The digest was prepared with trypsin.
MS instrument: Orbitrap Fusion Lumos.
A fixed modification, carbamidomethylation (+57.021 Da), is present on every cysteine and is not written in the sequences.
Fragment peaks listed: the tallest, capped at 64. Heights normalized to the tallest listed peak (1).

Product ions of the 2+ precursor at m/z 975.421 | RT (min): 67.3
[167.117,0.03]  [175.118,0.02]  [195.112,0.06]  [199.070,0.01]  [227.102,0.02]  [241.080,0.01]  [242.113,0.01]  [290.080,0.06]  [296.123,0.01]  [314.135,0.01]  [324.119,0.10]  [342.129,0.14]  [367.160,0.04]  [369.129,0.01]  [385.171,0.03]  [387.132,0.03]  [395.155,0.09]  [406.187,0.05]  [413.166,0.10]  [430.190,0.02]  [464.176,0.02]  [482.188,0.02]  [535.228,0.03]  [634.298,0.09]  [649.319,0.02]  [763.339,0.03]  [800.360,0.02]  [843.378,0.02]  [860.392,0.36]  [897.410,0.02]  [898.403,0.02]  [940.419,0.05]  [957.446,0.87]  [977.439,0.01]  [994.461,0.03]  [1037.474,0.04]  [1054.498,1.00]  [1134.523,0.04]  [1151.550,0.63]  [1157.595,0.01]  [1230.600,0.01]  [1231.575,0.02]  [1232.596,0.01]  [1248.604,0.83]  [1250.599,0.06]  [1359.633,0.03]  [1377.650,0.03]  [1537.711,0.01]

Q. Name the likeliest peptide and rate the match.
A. [Gln->pyro-Glu]-QETACEPPPPPEVECAR - 99%

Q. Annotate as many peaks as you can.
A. 175.118 -> y1, 406.187 -> y3, 535.228 -> y4, 634.298 -> y5, 763.339 -> y6, 860.392 -> y7, 957.446 -> y8, 1054.498 -> y9, 1151.550 -> y10, 1248.604 -> y11, 1377.650 -> y12, 241.080 -> b2, 342.129 -> b3, 413.166 -> b4, 940.419 -> y8-NH3, 1037.474 -> y9-NH3, 1134.523 -> y10-NH3, 1230.600 -> y11-H2O, 1231.575 -> y11-NH3, 1359.633 -> y12-H2O, 324.119 -> b3-H2O, 395.155 -> b4-H2O, 314.135 -> a3, 385.171 -> a4, 167.117 -> internal PP-CO, 195.112 -> internal PP, 227.102 -> internal EP, 290.080 -> internal CE, 387.132 -> internal CEP, 649.319 -> internal PPPEVE